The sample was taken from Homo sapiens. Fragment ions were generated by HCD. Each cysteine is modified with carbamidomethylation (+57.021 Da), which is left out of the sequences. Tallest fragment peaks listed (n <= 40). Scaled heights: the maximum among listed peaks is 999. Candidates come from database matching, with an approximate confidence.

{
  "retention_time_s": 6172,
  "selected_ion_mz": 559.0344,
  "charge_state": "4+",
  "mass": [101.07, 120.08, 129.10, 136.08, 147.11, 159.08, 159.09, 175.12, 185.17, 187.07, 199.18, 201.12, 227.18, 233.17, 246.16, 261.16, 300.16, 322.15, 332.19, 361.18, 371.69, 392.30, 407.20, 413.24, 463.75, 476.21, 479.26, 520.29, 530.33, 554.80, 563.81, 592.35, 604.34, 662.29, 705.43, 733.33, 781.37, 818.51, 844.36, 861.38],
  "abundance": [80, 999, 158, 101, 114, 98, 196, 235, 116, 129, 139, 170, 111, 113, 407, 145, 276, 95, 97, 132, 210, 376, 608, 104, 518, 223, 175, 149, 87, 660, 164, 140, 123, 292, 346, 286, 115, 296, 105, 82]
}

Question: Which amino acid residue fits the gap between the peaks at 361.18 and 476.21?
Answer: A residue mass of 115.03, that of aspartate (D), matches the observed gap of 115.03.

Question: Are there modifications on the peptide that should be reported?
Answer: No.

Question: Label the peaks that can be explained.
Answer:
175.12  y1 +R
246.16  y2 +A
361.18  y3 +D
476.21  y4 +D
662.29  y5 +W
733.33  y6 +A
861.38  y7 +Q
322.15  b5++
371.69  b6++ +V
407.20  b7++ +A
463.75  b8++ +L
520.29  b9++ +L
563.81  b10++ +S
844.36  y7-NH3
554.80  b10-H2O++
604.34  b11-H2O++
159.08  DA-CO internal
187.07  DA internal
199.18  LL-CO internal
201.12  LS internal
227.18  LL internal
101.07  imm. Q
120.08  imm. F
159.09  imm. W

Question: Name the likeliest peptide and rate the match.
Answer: RFSDHVALLSVFQAWDDAR
Conf.: 0.99

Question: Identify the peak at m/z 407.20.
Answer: The ion at m/z 407.20 is b7++, corresponding to the first 7 residues (RFSDHVA), charge 2+.

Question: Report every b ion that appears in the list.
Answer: b5, b6, b7, b8, b9 and b10.